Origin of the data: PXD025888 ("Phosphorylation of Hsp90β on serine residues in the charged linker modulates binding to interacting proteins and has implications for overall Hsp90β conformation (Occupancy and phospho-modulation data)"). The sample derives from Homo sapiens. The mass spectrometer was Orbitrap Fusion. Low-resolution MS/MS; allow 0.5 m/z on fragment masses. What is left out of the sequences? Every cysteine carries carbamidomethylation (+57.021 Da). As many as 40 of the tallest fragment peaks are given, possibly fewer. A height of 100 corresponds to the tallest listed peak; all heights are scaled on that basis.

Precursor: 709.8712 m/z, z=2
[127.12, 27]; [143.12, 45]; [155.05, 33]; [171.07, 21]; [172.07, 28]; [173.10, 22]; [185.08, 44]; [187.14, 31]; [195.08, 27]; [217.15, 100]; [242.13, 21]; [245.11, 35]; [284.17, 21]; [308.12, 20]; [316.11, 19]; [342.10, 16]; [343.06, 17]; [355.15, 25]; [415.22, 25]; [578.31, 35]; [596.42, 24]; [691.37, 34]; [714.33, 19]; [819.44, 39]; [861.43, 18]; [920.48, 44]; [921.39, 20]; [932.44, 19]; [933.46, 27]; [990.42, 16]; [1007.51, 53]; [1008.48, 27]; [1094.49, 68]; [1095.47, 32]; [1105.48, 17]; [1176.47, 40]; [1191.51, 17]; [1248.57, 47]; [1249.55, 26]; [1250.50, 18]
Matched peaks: 143.12 [a2+], 171.07 [b2+], 185.08 [y1+], 284.17 [y2+], 308.12 [b4-NH3+], 415.22 [y3+], 578.31 [y4+], 596.42 [y10++], 691.37 [y5+], 819.44 [y6+], 920.48 [y7+], 921.39 [y7+ iso1], 990.42 [y8-NH3+], 1007.51 [y8+], 1008.48 [y8+ iso1], 1094.49 [y9+], 1095.47 [y9+ iso1], 1191.51 [y10+], 1248.57 [y11+], 1249.55 [y11+ iso1]
Candidates, best first:
- AVGPSSTQLYMVR(+10) | 99%
Modifications: a heavy SILAC label on R13
Theoretical neutral mass: 1417.7263 Da
Error: +1.1 ppm
Intensity explained: 54%
Bonds covered: 11 of 12
From protein: Cytoplasmic FMR1-interacting protein 1 (CYFIP1, Q7L576)
Taxon: Homo sapiens